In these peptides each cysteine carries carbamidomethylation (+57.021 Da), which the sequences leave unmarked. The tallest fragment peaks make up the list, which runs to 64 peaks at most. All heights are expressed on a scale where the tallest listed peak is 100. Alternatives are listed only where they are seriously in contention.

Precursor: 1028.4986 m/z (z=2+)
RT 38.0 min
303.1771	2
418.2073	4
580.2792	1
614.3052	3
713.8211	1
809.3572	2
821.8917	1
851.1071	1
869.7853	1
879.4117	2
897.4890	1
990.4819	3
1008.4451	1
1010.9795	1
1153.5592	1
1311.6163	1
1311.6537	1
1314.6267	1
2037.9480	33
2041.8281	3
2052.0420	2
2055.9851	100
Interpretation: QGLDTVQANHALGFADDQR (0.90)
Modifications: none
Elemental formula: C86H134N28O31
Error: +2.8 ppm
Share of listed intensity explained: 68%
Cleavages seen: 6 of 18
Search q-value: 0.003
Protein match: Multifunctional fusion protein (ribA, A0A0H3C6U2)
Protein positions: 312-330
Organism: Caulobacter vibrioides
Precursor neutral mass: 2054.983 Da
Specificity: one end was not made by the enzyme
Residues the ladder does not order: Q1-L3, T5-V6, A8-D16, Q18-R19
Fragment assignments:
303.1771	2 y2
418.2073	4 y3
580.2792	1 ?
614.3052	3 b6
713.8211	1 ?
809.3572	2 ?
821.8917	1 y15^2
851.1071	1 ?
869.7853	1 ?
879.4117	2 y16^2
897.4890	1 ?
990.4819	3 ?
1008.4451	1 ?
1010.9795	1 ?
1153.5592	1 ?
1311.6163	1 ?
1311.6537	1 ?
1314.6267	1 y12
2037.9480	33 ?
2041.8281	3 ?
2052.0420	2 ?
2055.9851	100 p

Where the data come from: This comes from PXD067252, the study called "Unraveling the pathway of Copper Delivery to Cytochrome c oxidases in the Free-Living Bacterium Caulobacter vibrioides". The sample comes from Caulobacter vibrioides NA1000. Enzyme: trypsin. Data were collected on timsTOF Pro.